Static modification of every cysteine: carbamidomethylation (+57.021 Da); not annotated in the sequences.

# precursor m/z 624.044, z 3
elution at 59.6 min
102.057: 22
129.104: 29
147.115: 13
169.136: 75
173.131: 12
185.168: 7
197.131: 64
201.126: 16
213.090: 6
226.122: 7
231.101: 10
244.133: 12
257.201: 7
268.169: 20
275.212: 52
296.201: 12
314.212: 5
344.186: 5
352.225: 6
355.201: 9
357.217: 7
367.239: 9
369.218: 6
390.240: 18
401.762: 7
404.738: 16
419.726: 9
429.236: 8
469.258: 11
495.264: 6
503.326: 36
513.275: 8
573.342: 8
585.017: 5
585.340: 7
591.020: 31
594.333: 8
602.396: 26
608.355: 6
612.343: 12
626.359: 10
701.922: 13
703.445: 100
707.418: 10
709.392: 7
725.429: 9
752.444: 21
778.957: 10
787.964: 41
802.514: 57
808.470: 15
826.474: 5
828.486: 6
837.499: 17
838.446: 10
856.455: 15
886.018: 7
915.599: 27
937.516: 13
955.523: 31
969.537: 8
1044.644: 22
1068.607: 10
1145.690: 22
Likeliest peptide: VPVATGSLTELVTVLDKK, confident
Modified residues: none | Elemental formula: C84H148N20O27 | Matched intensity: 87% | Bonds covered: 16 of 17 | Protein's organism: Carnobacterium divergens | Measured neutral mass: 1869.110 Da | Residues the ladder does not order: G6-S7
Ion assignments:
102.06	immonium E
129.10	y1-H2O
147.12	y1
169.14	a2
173.13	internal-SL-CO
197.13	b2
201.13	internal-SL
213.09	internal-TE-H2O
231.10	internal-TE
244.13	internal-DK
257.20	y2-H2O
268.17	internal-PVA
275.21	y2
296.20	b3
314.21	internal-LVT
344.19	internal-LTE
352.23	y6^2
357.22	internal-LDK
367.24	b4
369.22	internal-PVAT
390.24	y3
401.76	y7^2
503.33	y4
513.28	internal-PVATGS
591.02	y17^3
594.33	b7-H2O
602.40	y5
612.34	b7
701.92	y13^2
703.45	y6
707.42	b8-H2O
725.43	b8
752.44	y14^2
778.96	y15-H2O^2
787.96	y15^2
802.51	y7
808.47	b9-H2O
826.47	b9
828.49	y16-H2O^2
837.50	y16^2
886.02	y17^2
915.60	y8
937.52	b10-H2O
955.52	b10
1044.64	y9
1068.61	b11
1145.69	y10

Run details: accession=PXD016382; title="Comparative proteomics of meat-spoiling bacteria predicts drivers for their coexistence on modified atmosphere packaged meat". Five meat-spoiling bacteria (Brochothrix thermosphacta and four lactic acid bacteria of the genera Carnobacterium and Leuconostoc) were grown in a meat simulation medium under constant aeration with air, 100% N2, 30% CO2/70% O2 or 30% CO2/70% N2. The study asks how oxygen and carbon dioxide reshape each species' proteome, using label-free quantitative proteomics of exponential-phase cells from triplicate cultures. The sample: material: bacterial cells; medium: meat simulation medium; time: exponential growth phase. Protease used: trypsin. Setup: Q Exactive HF-X, HCD.